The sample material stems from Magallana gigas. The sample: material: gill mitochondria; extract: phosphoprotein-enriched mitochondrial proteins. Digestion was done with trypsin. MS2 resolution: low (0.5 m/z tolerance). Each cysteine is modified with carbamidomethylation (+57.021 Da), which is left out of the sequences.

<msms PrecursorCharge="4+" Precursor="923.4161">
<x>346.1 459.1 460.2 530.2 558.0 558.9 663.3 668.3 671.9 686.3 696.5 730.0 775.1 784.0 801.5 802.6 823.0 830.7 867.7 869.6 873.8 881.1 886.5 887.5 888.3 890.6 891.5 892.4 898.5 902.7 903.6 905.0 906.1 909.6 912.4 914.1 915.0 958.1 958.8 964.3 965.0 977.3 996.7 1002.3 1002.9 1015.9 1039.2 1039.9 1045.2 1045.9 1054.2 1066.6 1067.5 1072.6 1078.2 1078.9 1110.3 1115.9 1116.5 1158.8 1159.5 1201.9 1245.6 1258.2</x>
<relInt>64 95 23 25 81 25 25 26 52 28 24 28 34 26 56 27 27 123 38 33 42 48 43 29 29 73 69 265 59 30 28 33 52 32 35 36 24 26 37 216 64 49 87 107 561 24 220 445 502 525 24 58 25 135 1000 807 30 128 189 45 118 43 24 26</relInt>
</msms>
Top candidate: TDEIVQDESGQSGEEVKSESVDIDHSPSTDNQTK
Estimated probability: 90%
Other candidates: n/a
Elemental formula: C148H236N42O68
Calculated monoisotopic mass: 3689.6300 Da
Precursor error: +1.4 ppm
Taxon: Magallana gigas
Observed mass: 3689.635 Da
Residues whose order the peaks leave open: T1-E3, E8-S9, G10-Q11, S12-D24, P27-K34
Fragment assignments: 890.6 [y8], 977.3 [y9], 558.0 [y10 2+], 830.7 [y23 3+], 892.4 [y25 3+], 964.3 [y27 3+], 1002.9 [y28 3+], 1045.2 [y29 3+], 1078.2 [y30 3+], 1115.9 [y31 3+], 346.1 [b3], 459.1 [b4], 686.3 [b6], 996.7 [y28-H2O 3+], 1039.2 [y29-H2O 3+], 668.3 [b6-H2O], 912.4 [b8-H2O], 460.2 [b4 isotope]